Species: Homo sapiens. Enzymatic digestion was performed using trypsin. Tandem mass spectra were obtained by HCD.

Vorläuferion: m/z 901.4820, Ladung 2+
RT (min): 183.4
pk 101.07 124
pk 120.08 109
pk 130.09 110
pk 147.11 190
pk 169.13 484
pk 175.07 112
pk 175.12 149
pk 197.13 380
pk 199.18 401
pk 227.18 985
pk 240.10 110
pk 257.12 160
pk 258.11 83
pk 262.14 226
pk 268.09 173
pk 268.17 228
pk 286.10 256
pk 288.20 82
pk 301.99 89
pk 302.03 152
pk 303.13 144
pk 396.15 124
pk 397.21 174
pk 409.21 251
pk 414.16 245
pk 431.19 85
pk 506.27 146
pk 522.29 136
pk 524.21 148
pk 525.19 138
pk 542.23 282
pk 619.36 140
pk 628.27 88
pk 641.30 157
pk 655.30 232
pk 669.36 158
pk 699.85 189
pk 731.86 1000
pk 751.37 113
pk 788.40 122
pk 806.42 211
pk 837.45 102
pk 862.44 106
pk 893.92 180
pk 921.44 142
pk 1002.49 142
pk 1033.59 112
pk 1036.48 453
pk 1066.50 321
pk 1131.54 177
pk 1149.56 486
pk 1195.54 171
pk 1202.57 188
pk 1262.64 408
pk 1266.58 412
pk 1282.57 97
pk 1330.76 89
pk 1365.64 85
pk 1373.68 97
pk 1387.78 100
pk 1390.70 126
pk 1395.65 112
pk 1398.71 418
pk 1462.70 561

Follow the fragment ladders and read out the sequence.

Precursor at m/z 901.4820 and 2+, hence neutral mass 1800.949 Da.

The y ions, taken from the C-terminus, build up from water plus a proton (19.018):
y1 175.12: +156.10 = R
y2 288.20: +113.08 = L/I
y 506.27: +218.07 = a gap, perhaps A + M(+15.99), or M + S
y 619.36: +113.09 = L/I
y 862.44: +243.08 = a gap, perhaps D + Q, or E + N
y 1066.50: +204.06 = a gap, perhaps G + M(+15.99)
y 1195.54: +129.04 = E
y 1266.58: +71.04 = A
y 1365.64: +99.06 = V
y 1462.70: +97.06 = P
Difference between MH+ and the last y ion: 339.26 = a stretch of undetermined residues

The steps fix <gap 339.26>PVAE<gap 204.06><gap 243.08>L<gap 218.07>LR, where a mass stands for residues that they leave open. Mass does not tell L from I, so L stands for either.

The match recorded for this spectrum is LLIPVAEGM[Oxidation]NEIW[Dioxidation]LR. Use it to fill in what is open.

339.26: LLI, 339.252 by calculation
204.06: GM[Oxidation], 204.057 by calculation
243.08: NE, 243.086 by calculation
218.07: W[Dioxidation], 218.069 by calculation
The peptide's calculated mass is 1800.944 Da.

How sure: 0.90
Matched peaks:
175.12: y1
199.18: a2
227.18: b2
240.10: internal AEG-H2O
258.11: internal AEG
268.17: internal PVA
288.20: y2
397.21: internal PVAE
506.27: y3
619.36: y4
699.85: y12-CH4SO++
731.86: y12++
788.40: y13++
862.44: y6
1066.50: y8
1131.54: y9-CH4SO
1195.54: y9
1266.58: y10
1365.64: y11
1398.71: y12-CH4SO
1462.70: y12